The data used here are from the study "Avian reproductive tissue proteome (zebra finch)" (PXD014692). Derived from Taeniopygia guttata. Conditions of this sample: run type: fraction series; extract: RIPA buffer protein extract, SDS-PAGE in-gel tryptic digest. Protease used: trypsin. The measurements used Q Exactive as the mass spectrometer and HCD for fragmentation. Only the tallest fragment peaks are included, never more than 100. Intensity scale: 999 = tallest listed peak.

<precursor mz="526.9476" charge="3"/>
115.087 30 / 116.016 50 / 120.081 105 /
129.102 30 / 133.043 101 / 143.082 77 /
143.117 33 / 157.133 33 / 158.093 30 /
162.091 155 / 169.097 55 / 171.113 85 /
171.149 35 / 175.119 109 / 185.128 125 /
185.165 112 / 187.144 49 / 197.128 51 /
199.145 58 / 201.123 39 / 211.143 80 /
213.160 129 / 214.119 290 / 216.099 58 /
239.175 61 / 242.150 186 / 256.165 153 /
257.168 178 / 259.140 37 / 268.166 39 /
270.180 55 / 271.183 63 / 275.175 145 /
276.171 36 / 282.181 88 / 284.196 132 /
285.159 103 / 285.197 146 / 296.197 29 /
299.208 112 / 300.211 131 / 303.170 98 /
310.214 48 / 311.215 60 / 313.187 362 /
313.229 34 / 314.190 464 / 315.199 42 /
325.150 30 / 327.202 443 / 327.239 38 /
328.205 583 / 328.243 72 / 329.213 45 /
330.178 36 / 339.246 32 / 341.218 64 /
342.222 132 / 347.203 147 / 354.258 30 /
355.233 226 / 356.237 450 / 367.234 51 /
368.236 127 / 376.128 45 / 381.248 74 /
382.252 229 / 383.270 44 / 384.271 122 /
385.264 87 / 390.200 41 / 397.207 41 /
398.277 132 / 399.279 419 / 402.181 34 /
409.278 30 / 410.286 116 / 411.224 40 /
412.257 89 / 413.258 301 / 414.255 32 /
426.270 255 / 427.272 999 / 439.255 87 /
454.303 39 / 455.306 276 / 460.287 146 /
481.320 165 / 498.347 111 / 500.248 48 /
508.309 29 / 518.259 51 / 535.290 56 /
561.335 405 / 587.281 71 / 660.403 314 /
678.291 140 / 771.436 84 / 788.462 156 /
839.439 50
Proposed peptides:
1) [Acetyl]-FLSQC[Carbamidomethyl]LQVTLATR, fairly high, 85%
Chemical formula: C69H115N19O21S
Calculated monoisotopic mass: 1577.8236 Da
Intensity explained: 19%
Cleavages seen: 10 of 12
Source protein: Hemoglobin alpha, subunit D (HBAD, B5FXM1)
Protein positions: 100-112
Organism: Taeniopygia guttata
Order not fixed by the main ion series: F1-L2, A11-T12
Fragment annotation: 120.081: immonium F | 133.043: immonium C(cam) | 158.093: y1-NH3 | 162.091: a1 | 175.119: y1 | 259.140: y2-NH3 | 275.175: a2 | 285.159: b2-H2O | 303.170: b2 | 330.178: y3-NH3 | 347.203: y3 | 390.200: b3 | 460.287: y4 | 500.248: b4-H2O | 518.259: b4 | 561.335: y5 | 660.403: y6 | 678.291: b5 | 771.436: y7-NH3 | 788.462: y7